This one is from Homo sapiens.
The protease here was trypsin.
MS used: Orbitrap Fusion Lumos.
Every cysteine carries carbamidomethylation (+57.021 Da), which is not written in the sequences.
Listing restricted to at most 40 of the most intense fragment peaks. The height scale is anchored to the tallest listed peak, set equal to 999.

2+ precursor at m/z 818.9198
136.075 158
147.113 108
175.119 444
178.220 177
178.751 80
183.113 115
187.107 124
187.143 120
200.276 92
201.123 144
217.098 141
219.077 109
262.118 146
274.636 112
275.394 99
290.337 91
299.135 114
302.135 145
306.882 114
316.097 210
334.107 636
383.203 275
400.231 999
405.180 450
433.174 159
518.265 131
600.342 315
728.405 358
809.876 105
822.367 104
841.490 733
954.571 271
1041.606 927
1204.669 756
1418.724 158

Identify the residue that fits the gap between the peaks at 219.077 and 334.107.
The spacing of 115.030 matches aspartate (D), whose residue mass is 115.027.

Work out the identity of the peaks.
136.075 imm Y; 175.119 y1; 183.113 int SI-H2O; 201.123 int SI; 219.077 b2; 302.135 int SDV; 316.097 b3-H2O; 334.107 b3; 383.203 y3-NH3; 400.231 y3; 405.180 a4; 433.174 b4; 600.342 y5; 728.405 y6; 841.490 y7; 954.571 y8; 1041.606 y9; 1204.669 y10

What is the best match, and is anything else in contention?
* MSDVYSILQSIPQR (very strong, 99%)

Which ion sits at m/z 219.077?
At m/z 219.077: b2, corresponding to the first 2 residues (MS), charge 1+.

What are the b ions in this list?
b2, b3 and b4.